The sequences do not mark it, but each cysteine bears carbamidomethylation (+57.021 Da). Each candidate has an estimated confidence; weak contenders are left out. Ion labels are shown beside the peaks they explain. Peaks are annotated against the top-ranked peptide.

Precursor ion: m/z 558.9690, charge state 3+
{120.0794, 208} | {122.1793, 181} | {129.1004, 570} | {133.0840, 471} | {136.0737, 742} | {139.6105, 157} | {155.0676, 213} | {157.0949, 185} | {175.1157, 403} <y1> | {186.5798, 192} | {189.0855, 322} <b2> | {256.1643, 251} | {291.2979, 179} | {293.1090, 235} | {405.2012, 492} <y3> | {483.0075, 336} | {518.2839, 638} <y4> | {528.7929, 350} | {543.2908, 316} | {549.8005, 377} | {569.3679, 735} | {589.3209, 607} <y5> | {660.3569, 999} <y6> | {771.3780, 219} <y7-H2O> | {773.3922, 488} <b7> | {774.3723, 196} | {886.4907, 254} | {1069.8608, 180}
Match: TSVKELDLEAALTER
Confidence: 0.99
Mods: none | Formula: C71H123N19O27 | Calculated mass: 1673.8836 Da | Error: +0.9 ppm | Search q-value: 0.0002 | Precursor neutral mass: 1673.885 Da | Order taken from the database: T1-S2, V3-D7, L8-E9, T13-E14

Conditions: The sample analysed here came from Arabidopsis thaliana. Protease for the digest: trypsin. Instrument = Orbitrap Exploris 480; fragmentation = HCD.